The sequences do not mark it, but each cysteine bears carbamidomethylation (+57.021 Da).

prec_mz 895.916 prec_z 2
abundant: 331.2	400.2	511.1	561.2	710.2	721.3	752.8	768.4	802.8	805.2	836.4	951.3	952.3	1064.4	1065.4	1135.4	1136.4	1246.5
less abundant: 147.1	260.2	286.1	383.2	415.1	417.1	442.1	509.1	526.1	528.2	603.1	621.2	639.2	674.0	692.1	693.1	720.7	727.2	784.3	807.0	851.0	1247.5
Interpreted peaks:
147.1	y1
260.2	y2
331.2	y3
561.2	y5
721.3	y6
836.4	y7
951.3	y8
1064.4	y9
1135.4	y10
286.1	b3
400.2	b4
528.2	b5
727.2	b7
442.1	y4-H2O
1246.5	y11-NH3
383.2	b4-NH3
511.1	b5-NH3
639.2	b6-NH3
710.2	b7-NH3
952.3	y8 iso1
1065.4	y9 iso1
1136.4	y10 iso1
1247.5	y11-NH3 iso1
Rank 1: IGDNQQAIDDCTEAIK (99%)
Molecular formula: C72H119N21O30S
Share of listed intensity explained: 70%
Protein: Tetratricopeptide TPR_2 (Tery_3314, Q10ZA6)
Species: Trichodesmium erythraeum
Measured neutral mass: 1789.817 Da
Residues the ladder does not order: I1-D3, T12-E13

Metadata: The sample was prepared from Trichodesmium erythraeum IMS101. The sample: strain: IMS101. Digestion enzyme: trypsin. Tandem mass spectra were obtained on Orbitrap Fusion. Fragments were measured at unit resolution, so match them within 0.5 m/z.